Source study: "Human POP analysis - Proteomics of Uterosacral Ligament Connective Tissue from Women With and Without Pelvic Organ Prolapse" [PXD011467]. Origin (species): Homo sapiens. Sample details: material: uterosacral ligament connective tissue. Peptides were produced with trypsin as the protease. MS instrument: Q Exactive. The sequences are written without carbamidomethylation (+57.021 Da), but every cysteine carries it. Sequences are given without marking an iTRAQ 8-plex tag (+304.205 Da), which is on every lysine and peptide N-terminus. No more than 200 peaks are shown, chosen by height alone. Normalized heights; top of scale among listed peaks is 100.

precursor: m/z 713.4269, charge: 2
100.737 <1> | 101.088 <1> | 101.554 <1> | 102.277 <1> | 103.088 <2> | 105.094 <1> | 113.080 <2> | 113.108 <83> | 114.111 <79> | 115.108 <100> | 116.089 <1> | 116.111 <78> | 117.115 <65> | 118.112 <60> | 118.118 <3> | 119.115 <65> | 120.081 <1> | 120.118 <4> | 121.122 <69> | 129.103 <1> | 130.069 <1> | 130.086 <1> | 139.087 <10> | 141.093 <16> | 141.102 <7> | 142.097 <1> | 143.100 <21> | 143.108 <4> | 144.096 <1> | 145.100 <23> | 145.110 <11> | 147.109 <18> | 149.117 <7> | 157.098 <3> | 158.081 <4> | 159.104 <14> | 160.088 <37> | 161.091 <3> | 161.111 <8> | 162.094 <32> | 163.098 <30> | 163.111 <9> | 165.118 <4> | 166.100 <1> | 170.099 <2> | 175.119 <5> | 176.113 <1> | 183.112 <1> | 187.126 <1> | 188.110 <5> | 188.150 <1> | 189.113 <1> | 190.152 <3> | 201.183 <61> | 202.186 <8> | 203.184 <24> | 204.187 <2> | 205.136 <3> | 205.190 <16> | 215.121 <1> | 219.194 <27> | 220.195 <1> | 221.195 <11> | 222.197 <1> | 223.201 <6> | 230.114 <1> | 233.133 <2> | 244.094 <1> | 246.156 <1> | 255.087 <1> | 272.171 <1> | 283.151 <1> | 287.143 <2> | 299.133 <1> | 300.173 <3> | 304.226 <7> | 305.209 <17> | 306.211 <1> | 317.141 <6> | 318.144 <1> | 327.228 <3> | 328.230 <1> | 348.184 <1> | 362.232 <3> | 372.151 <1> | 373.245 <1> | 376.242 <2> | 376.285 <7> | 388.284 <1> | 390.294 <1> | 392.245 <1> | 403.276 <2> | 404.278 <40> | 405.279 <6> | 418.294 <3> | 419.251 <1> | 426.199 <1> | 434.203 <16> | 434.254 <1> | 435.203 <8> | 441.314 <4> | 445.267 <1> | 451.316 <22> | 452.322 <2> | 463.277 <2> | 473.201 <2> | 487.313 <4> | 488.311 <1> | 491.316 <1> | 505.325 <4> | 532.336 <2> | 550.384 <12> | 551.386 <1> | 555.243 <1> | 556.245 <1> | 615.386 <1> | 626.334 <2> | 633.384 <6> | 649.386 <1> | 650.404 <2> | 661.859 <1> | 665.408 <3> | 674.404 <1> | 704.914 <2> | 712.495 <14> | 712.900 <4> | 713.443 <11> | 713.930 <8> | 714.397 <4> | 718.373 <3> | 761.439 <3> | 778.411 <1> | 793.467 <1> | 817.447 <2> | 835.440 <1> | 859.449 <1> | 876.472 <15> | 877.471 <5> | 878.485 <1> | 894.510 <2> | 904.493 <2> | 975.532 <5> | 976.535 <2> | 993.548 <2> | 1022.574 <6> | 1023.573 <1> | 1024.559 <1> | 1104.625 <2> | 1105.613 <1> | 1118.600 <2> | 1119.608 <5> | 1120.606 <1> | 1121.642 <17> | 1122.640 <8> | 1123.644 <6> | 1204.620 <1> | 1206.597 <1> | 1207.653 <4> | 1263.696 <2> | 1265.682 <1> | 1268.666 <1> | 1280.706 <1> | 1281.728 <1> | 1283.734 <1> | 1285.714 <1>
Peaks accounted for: y1 (451.316), y2 (550.384), y3 (665.408), y4 (793.467), y6 (1022.574), b1 (404.278), b2 (505.325), b3 (633.384), b4 (761.439), b5 (876.472), b6 (975.532), y5-17 (904.493), b2-18 (487.313), b5-17 (859.449), a1 (376.285), p-17^2 (704.914), tag ion (305.209), reporter (113.108), reporter (114.111), reporter (115.108), reporter (116.111), reporter (117.115), reporter (118.112), reporter (118.118), reporter (119.115), reporter (120.118), reporter (121.122), tag ion 13C (306.211), b1 13C (405.279), y1 13C (452.322), y2 13C (551.386), b5 13C (877.471), b6 13C (976.535), y6 13C (1023.573)
Peptide call: VTQQDVK, probability 99%
Mods: only the fixed ones
Calculated monoisotopic mass: 1424.8449 Da
Precursor error: -3.9 ppm
Intensity explained: 54%
Bonds covered: 6 of 6
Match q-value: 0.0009
Residues whose order the peaks leave open: none